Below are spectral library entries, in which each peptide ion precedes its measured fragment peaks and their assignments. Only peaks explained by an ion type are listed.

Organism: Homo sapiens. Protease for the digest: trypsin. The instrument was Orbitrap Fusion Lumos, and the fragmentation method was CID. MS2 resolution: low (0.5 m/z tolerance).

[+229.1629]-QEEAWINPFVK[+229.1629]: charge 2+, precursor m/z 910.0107
358.10=11 <b1>
376.16=37 <y1>
377.09=5 <y1 isotope>
459.11=5 <a2>
475.21=17 <y2>
487.12=21 <b2>
588.22=6 <a3>
616.16=46 <b3>
617.11=8 <b3 isotope>
622.20=8 <y3>
659.11=6 <a4>
687.24=55 <b4>
688.35=7 <b4 isotope>
701.26=9 <y4-H2O>
719.37=100 <y4>
720.50=24 <y4 isotope>
816.33=7 <y5-NH3>
833.36=75 <y5>
834.48=19 <y5 isotope>
845.35=13 <a5>
873.29=68 <b5>
874.32=19 <b5 isotope>
901.28=42 <p-H2O++>
946.44=38 <y6>
947.53=10 <y6 isotope>
958.41=9 <a6>
986.37=61 <b6>
987.56=18 <b6 isotope>
1100.37=69 <b7>
1101.49=44 <b7 isotope>
1203.54=27 <y8>
1332.61=14 <y9>
1333.60=7 <y9 isotope>
1344.52=10 <b9>
1345.58=7 <b9 isotope>
1443.57=22 <b10>
1444.53=18 <b10 isotope>
1461.67=16 <y10>
1462.79=10 <y10 isotope>
Confidence: 99%

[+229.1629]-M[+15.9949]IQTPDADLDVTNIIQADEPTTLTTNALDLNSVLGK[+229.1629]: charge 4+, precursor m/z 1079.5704
433.14=29 <y2>
546.15=26 <y3>
547.16=13 <y3 isotope>
618.16=10 <b3>
645.30=7 <y4>
719.31=16 <b4>
720.28=6 <b4 isotope>
732.31=10 <y5>
846.36=15 <y6>
886.95=100 <b14++>
959.39=8 <y7>
1002.33=8 <b7>
1058.61=13 <y18++>
1116.09=25 <y19++>
1151.37=13 <y20++>
1165.09=12 <b19++>
1215.59=19 <y21++>
1230.43=6 <b9>
1231.59=6 <b9 isotope>
1263.15=8 <y22-H2O++>
1272.18=36 <y22++>
1314.46=7 <b22++>
1372.57=6 <y11>
1444.53=11 <b11>
1445.50=11 <b11 isotope>
Confidence: 99%

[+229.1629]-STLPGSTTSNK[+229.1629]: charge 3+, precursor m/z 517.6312
339.59=15 <y4++>
376.17=26 <y1>
428.15=31 <b7-H2O++>
478.64=100 <b8-H2O++>
487.80=32 <b8++>
490.12=62 <y2>
491.02=16 <y2 isotope>
510.61=16 <y8++>
511.54=21 <p-H2O+++>
531.10=45 <b3 or b9++>
577.12=61 <y3>
578.12=9 <y3 isotope>
579.06=15 <b10-H2O++>
678.34=13 <y4>
873.28=12 <b7>
Confidence: 99%